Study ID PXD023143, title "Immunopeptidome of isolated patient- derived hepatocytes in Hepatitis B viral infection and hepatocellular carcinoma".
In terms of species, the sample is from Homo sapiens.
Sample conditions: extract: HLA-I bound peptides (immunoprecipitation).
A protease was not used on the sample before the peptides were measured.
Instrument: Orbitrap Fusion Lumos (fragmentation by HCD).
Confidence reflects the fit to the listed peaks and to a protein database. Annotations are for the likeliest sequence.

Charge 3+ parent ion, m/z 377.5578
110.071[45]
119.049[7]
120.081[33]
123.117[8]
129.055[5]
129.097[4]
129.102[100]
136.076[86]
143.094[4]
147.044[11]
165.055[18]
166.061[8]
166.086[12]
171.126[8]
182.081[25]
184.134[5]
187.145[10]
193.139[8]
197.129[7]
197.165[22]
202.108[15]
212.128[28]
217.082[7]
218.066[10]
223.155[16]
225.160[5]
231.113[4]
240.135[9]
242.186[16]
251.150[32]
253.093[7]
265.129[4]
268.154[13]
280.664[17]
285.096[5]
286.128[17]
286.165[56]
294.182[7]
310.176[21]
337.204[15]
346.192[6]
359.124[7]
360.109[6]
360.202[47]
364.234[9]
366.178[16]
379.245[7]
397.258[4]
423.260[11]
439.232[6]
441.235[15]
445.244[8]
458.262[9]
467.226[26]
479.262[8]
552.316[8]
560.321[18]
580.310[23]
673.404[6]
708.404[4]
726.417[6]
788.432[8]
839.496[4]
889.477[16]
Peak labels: 182.081 = y1 +Y | 310.176 = y2 +K | 423.260 = y3 +I | 560.321 = y4 +H | 280.664 = y4^2+ | 673.404 = y5 +I | 337.204 = y5^2+ | 788.432 = y6 +D | 889.477 = y7 +T | 445.244 = y7^2+ | 242.186 = b2 +KI | 458.262 = b4 +TD | 708.404 = b6 +IH | 225.160 = b2-NH3 | 441.235 = b4-NH3 | 346.192 = b6-NH3^2+ | 364.234 = internal IHI | 366.178 = internal DIH | 379.245 = internal HIK | 467.226 = internal TDIH | 479.262 = internal DIHI | 110.071 = imm(H) | 136.076 = imm(Y)
Leading candidate: KITDIHIKY, confident, 99%
Calculated monoisotopic mass: 1129.6495 Da | Matched intensity: 39% | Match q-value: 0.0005 | Protein: Intermembrane lipid transfer protein VPS13C (VPS13C, Q709C8) | Protein positions: 197-205 | Taxon: Homo sapiens | Order not shown by the fragments: K1-I2